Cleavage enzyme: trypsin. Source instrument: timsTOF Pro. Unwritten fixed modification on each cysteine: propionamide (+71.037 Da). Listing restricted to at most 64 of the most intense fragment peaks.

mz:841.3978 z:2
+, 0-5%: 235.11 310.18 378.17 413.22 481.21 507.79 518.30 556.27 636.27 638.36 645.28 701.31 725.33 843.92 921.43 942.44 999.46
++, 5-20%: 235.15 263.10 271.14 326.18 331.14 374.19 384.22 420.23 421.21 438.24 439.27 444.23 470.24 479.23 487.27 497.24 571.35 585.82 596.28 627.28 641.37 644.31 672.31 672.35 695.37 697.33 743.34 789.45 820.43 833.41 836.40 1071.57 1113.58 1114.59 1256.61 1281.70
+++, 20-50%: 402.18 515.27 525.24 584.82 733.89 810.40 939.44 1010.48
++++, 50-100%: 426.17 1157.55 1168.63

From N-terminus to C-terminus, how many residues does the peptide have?
Length: 14 residues.

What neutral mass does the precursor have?
The expression (m/z − 1.00728) × 2 evaluates to 1680.781 Da.

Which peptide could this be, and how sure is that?
FDYVFAEN[Deamidated]GTVQYK
Match probability: 0.99
Could also be: none found

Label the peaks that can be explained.
y(2) = 310.18, y(3) = 438.24, y(5) = 638.36, y(6) = 695.37, y(7) = 810.40, y(8) = 939.44, y(9) = 1010.48, y(10) = 1157.55, y(11) = 1256.61, b(2) = 263.10, b(3) = 426.17, b(4) = 525.24, b(5) = 672.31, b(6) = 743.34, y(3)-H2O = 420.23, y(3)-NH3 = 421.21, y(8)-H2O = 921.43, b(6)-H2O = 725.33, a(2) = 235.11, a(4) = 497.24, a(5) = 644.31, internal-DYV = 378.17

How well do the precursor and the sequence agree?
Theoretical m/z = 841.3909, thus error = +8.3 ppm.

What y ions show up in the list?
y2, y3, y5, y6, y7, y8, y9, y10 and y11.